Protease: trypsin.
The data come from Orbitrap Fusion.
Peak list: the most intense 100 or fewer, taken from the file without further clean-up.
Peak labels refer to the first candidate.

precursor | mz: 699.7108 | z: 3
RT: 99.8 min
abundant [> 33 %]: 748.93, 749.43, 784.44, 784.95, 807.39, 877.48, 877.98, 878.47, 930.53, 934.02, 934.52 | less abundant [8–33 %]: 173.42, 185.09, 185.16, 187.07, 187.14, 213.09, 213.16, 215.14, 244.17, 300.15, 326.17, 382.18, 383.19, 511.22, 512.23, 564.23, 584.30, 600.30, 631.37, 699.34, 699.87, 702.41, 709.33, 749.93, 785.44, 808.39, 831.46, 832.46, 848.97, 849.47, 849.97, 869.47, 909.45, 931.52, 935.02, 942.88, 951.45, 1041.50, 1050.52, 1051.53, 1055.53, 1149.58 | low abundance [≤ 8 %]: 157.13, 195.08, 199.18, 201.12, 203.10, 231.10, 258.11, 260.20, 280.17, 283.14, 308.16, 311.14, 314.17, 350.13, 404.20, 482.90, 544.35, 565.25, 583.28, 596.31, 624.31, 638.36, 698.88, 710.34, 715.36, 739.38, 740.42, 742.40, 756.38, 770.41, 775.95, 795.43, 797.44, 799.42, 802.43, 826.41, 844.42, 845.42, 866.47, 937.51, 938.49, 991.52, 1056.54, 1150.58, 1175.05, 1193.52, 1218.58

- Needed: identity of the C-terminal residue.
  K, that is, lysine.

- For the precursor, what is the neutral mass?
  2096.111 Da, the result of (m/z minus 1.00728) times 3.

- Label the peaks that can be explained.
  * 260.20 = y2
* 187.14 = y3²⁺
* 244.17 = y4²⁺
* 544.35 = y5
* 631.37 = y6
* 702.41 = y7
* 831.46 = y8
* 930.53 = y9
* 748.93 = y14²⁺
* 784.44 = y15²⁺
* 848.97 = y16²⁺
* 877.48 = y17²⁺
* 934.02 = y18²⁺
* 231.10 = b2
* 584.30 = b11²⁺
* 740.42 = y14-NH3²⁺
* 213.09 = b2-H2O
* 326.17 = b3-H2O
* 383.19 = b4-H2O
* 512.23 = b5-H2O
* 583.28 = b6-H2O
* 951.45 = b9-H2O
* 1050.52 = b10-H2O
* 1149.58 = b11-H2O
* 203.10 = a2
* 187.07 = int(GE)
* 215.14 = int(TL)
* 258.11 = int(GEA)
* 300.15 = int(LGE)
* 749.43 = y14²⁺ 13C
* 749.93 = y14²⁺ 13C2
* 784.95 = y15²⁺ 13C
* 785.44 = y15²⁺ 13C2
* 832.46 = y8 13C
* 849.47 = y16²⁺ 13C
* 849.97 = y16²⁺ 13C2
* 877.98 = y17²⁺ 13C
* 931.52 = y9 13C
* 934.52 = y18²⁺ 13C
* 935.02 = y18²⁺ 13C2
* 1051.53 = b10-H2O 13C
* 1150.58 = b11-H2O 13C

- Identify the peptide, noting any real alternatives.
  ETLGEAPDRVVVEASGNIIK - firm, 99%

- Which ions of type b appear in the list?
  b2 and b11.